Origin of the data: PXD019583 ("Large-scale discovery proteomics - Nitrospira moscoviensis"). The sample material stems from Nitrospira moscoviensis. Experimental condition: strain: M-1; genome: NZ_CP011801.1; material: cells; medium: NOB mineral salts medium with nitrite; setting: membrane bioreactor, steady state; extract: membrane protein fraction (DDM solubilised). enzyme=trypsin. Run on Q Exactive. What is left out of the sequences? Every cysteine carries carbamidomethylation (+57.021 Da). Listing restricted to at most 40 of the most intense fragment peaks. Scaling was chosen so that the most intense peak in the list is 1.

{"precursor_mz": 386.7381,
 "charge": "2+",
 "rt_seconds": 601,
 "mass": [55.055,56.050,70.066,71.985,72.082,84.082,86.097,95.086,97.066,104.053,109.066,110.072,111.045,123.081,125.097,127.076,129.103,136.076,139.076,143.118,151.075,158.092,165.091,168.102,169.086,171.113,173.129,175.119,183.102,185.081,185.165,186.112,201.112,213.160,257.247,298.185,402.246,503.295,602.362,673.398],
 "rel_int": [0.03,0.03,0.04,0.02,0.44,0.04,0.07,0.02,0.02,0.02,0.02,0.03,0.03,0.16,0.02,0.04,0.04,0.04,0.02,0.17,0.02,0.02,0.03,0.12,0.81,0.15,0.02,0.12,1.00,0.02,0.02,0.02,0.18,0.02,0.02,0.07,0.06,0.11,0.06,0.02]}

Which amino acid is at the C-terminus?
Arginine [R].

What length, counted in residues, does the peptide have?
Residue count: 8.

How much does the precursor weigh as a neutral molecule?
The value is 771.462 Da, the product of (m/z − 1.00728) and 2.

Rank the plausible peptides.
VAVTGGIR
Posterior probability: 99%

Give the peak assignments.
  72.082 immonium V
  143.118 a2
  171.113 b2
  175.119 y1
  503.295 y5
  86.097 immonium L/I
  602.362 y6
  402.246 y4
  673.398 y7
  158.092 y1-NH3